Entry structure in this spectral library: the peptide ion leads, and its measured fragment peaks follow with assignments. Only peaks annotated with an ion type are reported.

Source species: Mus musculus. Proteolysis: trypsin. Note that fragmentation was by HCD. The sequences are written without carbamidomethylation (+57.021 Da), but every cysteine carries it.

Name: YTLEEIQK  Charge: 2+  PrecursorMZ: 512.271
102.055 96 immonium E
129.102 632 y1-H2O
130.086 87 y1-NH3
136.076 999 immonium Y
147.113 137 y1
237.123 384 a2
247.107 93 b2-H2O
257.160 112 y2-H2O
258.144 230 y2-NH3
265.118 145 b2
275.171 171 y2
372.176 119 internal LEE
388.255 118 y3
517.298 81 y4
646.340 138 y5
759.424 182 y6
860.472 97 y7
Chance of being right: 0.99

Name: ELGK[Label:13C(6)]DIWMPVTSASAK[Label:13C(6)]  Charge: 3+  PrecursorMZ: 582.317
102.056 96 a1
104.053 495 immonium M
135.123 388 y1-H2O
153.133 142 y1
159.077 64 internal SA
159.092 532 immonium W
161.092 170 internal TS-CO
169.134 492 internal PV-CO
189.087 105 internal TS
192.144 112 internal GK[Label:13C(6)]
197.129 391 internal PV
201.124 134 internal VT
215.139 276 a2
224.170 80 y2
225.124 75 b2-H2O
229.118 65 internal DI
243.134 66 b2
298.177 120 internal PVT
311.202 141 y3
374.718 76 y8-H2O++
382.240 112 y4
383.724 375 y8++
469.272 177 y5
531.288 163 b5-H2O
570.319 653 y6
644.371 177 b6-H2O
662.382 77 b6
669.389 230 y7
748.425 63 y8-H2O
766.440 999 y8
830.453 123 b7-H2O
848.464 131 b7
Chance of being right: 0.99

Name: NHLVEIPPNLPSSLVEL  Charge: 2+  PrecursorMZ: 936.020
110.071 94 immonium H
185.092 62 internal PS
201.123 164 internal SL
213.159 71 internal LV
228.134 57 internal NL
229.118 191 internal VE
235.082 78 b2-NH3
243.133 285 y2-H2O
252.109 369 b2
254.113 226 internal PSS-H2O
272.123 79 internal PSS
309.154 186 internal PPN
342.202 68 y3-H2O
365.192 423 b3
385.207 135 internal LPSS
422.239 346 internal IPPN
464.260 236 b4
484.276 136 internal PSSLV
507.770 50 b9++
564.312 181 b10++
565.309 64 a5
576.277 99 b5-NH3
593.303 711 b5
606.323 65 internal PPNLPS
613.318 88 internal PSSLVE
678.391 131 a6
688.374 68 b6-H2O
689.361 67 b6-NH3
699.871 50 b13++
706.387 999 b6
744.413 133 y7
803.439 52 b7
1014.535 148 b9
1127.617 223 b10
1165.646 307 y11
Chance of being right: 0.99